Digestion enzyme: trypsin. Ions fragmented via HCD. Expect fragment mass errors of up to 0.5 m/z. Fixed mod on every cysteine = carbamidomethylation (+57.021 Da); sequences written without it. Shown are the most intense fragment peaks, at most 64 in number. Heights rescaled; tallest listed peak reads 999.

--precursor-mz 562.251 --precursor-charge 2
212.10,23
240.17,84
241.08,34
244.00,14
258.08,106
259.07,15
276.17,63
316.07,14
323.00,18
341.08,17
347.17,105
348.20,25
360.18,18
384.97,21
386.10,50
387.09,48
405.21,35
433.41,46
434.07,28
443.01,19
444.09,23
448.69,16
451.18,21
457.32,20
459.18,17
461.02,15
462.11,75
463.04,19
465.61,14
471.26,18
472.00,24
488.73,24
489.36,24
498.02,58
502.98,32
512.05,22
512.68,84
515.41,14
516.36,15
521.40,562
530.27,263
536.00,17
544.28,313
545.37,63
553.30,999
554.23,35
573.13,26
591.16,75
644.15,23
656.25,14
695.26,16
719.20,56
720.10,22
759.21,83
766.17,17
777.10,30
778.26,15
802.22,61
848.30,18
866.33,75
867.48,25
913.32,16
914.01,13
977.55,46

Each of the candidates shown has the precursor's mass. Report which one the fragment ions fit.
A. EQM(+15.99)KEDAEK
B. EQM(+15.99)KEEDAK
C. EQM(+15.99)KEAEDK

Answer: A
Matching b and y ions: 15 for A, 11 for B and 11 for C.

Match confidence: secure
Assignments: 276.17 = y2, 347.17 = y3, 462.11 = y4, 591.16 = y5, 719.20 = y6, 866.33 = y7, 258.08 = b2, 405.21 = b3, 777.10 = b6, 444.09 = y4-18, 573.13 = y5-18, 240.17 = b2-18, 644.15 = b5-18, 759.21 = b6-18, 553.30 = precursor-18^2+, 463.04 = y4 isotope, 720.10 = y6 isotope, 778.26 = b6 isotope, 867.48 = y7 isotope